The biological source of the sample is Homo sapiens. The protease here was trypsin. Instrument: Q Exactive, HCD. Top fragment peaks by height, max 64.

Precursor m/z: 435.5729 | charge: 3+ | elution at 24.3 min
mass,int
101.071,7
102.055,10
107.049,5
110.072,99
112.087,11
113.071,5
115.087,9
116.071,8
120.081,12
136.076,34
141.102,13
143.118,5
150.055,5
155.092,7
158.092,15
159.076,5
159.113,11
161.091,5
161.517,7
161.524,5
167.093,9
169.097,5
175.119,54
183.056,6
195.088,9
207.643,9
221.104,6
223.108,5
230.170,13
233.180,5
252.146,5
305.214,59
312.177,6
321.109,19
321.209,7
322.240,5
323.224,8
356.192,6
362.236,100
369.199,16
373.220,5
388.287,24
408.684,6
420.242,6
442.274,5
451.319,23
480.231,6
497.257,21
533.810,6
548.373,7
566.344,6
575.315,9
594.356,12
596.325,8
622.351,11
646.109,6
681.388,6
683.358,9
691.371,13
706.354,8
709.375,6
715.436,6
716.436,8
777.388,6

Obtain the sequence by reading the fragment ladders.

From precursor m/z 435.5729 and charge 3+, the neutral mass comes to 1303.697 Da.

From a start of water plus a proton (19.018), the y ions read from the C-terminal end:
y1 175.119: +156.101 = R
y2 312.177: +137.058 = H
y3 369.199: +57.022 = G
y4 497.257: +128.058 = Q
y5 596.325: +99.068 = V
y6 683.358: +87.033 = S
Last y ion to whole peptide (MH+): 621.35 = a gap that may be M + W, after taking off the terminal +304.21 (this step gives no order)

Series: b; read from: N-terminus; start: a proton (1.007):
b1 362.236: +361.229 = G with the terminal +304.21
b3 622.351: +260.115 = a gap that may be L/I + M(+15.99), or P + Y (this step gives no order)

Combined: (+304.21)-G(260.115 Da)SVQGHR. These steps give only the mass of each gap.

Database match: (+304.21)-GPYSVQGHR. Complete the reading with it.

Gap 260.115 -> PY (260.116)
The peptide's calculated mass is 1303.696 Da.

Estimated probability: 99%
Marked peaks: {"362.236": "b1", "110.072": "immonium H", "305.214": "intact tag", "175.119": "y1", "136.076": "immonium Y", "497.257": "y4", "369.199": "y3", "158.092": "y1-17", "691.371": "b4-18", "594.356": "a3", "112.087": "immonium R-17", "622.351": "b3", "195.088": "internal GH", "683.358": "y6", "167.093": "internal GH-28", "596.325": "y5", "101.071": "immonium Q", "312.177": "y2", "480.231": "y4-17"}